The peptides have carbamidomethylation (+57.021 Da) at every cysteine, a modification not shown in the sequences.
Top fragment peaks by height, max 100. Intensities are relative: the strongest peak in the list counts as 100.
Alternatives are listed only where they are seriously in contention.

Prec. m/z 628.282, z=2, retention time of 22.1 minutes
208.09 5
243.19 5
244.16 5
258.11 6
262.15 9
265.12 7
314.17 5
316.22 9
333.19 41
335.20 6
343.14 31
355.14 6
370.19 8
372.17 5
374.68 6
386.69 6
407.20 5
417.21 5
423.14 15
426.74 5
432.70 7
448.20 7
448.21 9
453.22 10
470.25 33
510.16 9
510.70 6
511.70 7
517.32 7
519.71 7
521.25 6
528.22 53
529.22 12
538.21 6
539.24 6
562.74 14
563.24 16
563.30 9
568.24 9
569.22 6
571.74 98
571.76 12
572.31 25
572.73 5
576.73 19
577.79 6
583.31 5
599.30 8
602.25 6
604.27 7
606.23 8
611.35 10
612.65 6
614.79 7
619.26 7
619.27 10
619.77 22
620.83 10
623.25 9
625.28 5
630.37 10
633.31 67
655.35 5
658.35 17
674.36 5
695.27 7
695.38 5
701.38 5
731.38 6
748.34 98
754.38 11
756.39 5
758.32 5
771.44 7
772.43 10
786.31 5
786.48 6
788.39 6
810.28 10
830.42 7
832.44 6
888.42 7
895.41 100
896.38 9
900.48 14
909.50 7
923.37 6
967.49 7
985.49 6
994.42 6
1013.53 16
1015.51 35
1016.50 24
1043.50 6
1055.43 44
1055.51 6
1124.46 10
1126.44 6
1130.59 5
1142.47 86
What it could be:
1. ISCFDYHASR [almost certain, 99%]
Bond coverage: 8 of 9
Observed mass: 1254.549 Da
Order taken from the database: S9-R10
Fragment assignments: 262.15 y2 | 333.19 y3 | 470.25 y4 | 633.31 y5 | 748.34 y6 | 895.41 y7 | 448.21 y7++ | 1055.43 y8 | 528.22 y8++ | 1142.47 y9 | 571.74 y9++ | 623.25 b5 | 786.31 b6 | 923.37 b7 | 994.42 b8 | 453.22 y4-NH3 | 519.71 y8-NH3++ | 1124.46 y9-H2O | 562.74 y9-H2O++ | 343.14 b3-H2O | 758.32 a6 | 619.27 parent-H2O++ | 619.77 parent-NH3++ | 423.14 int CFD | 510.16 int SCFD

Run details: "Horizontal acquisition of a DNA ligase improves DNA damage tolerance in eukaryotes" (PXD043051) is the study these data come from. Sample from Adineta vaga. Sample conditions: material: whole animal soluble protein extract. Enzyme used for proteolysis: trypsin. Measurements were performed with timsTOF Pro as the instrument.